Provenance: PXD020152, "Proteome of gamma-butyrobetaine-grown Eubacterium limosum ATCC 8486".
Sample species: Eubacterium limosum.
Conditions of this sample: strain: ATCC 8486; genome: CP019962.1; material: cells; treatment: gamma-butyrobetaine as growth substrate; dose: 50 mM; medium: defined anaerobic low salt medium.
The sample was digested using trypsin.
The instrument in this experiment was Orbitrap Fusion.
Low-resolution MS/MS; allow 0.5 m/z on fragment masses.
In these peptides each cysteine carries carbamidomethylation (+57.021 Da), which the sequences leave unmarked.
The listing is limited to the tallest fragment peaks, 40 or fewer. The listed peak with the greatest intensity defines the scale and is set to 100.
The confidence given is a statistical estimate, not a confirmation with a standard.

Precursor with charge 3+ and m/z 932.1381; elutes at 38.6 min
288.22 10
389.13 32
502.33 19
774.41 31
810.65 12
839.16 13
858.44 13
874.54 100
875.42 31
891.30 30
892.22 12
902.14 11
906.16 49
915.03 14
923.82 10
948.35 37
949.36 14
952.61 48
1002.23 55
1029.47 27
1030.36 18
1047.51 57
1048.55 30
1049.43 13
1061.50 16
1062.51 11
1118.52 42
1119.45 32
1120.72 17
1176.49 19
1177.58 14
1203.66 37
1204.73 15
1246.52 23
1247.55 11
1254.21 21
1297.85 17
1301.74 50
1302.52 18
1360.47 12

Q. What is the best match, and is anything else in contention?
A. SIYLDSIVGVEAETAGAGIDDSEITIR, 99%

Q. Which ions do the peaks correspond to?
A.
| m/z | ion |
|---|---|
| 288.22 | y2 |
| 389.13 | y3 |
| 502.33 | y4 |
| 948.35 | y8 |
| 1061.50 | y9 |
| 1118.52 | y10 |
| 1246.52 | y12 |
| 774.41 | y15++ |
| 874.54 | y17++ |
| 952.61 | y19++ |
| 1002.23 | y20++ |
| 1297.85 | y25++ |
| 891.30 | b8 |
| 1047.51 | b10 |
| 1176.49 | b11 |
| 839.16 | b17++ |
| 1203.66 | b24++ |
| 1254.21 | b25++ |
| 1029.47 | b10-H2O |
| 858.44 | b18-H2O++ |
| 1301.74 | b26-H2O++ |
| 915.03 | b19-H2O++ or y18-H2O++ |
| 923.82 | y18++ or b19++ |
| 892.22 | b8 iso1 |
| 949.36 | y8 iso1 |
| 1030.36 | b10-H2O iso1 |
| 1048.55 | b10 iso1 |
| 1062.51 | y9 iso1 |
| 1119.45 | y10 iso1 |
| 1177.58 | b11 iso1 |

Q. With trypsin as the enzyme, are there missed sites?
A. No, none.

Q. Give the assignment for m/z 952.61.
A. What appears at m/z 952.61 is y19++, namely the last 19 residues (GVEAETAGAGIDDSEITIR), charge 2+.